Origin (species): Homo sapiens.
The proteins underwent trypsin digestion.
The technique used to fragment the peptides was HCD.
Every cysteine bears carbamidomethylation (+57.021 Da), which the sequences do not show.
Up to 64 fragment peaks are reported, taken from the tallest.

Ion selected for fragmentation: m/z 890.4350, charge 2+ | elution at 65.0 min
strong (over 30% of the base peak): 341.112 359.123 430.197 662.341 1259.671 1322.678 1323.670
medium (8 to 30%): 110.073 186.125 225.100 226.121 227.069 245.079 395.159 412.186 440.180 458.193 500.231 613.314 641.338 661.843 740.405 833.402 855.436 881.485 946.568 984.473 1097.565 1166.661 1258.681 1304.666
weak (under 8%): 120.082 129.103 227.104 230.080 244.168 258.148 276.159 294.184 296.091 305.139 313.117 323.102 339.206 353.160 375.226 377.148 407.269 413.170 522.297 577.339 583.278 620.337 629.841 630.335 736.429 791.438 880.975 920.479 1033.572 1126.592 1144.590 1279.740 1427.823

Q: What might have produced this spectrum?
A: EDNVPQLEDVSM[Oxidation]FLK
P(correct): 0.99
Alternatives: none in contention

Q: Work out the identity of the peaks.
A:
b3	359.123
b3-H2O	341.112
y11	1322.678
y11²⁺+i	662.341
a4	430.197
y11-CH4SO	1258.681
y11²⁺	661.843
b4	458.193
b2	245.079
y9	1097.565
int PQ	226.121
b2-H2O	227.069
y8	984.473
y7	855.436
y5	641.338
y11-H2O	1304.666
b4-H2O	440.180
y6	740.405
y10²⁺	613.314
y9-CH4SO	1033.572
y8-CH4SO	920.479
immonium F	120.082
int PQLED	583.278
y1-H2O	129.103
y7-CH4SO	791.438
y3	407.269
y11-CH4SO²⁺	629.841
int PQL	339.206
y5-CH4SO	577.339
int DN	230.080

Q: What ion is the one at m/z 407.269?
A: m/z 407.269 represents y3, namely the last 3 residues (FLK), charge 1+.

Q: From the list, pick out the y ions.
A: y3, y5, y6, y7, y8, y9, y10 and y11.

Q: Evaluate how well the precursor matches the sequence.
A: Error +8.9 ppm vs. calculated m/z 890.4271.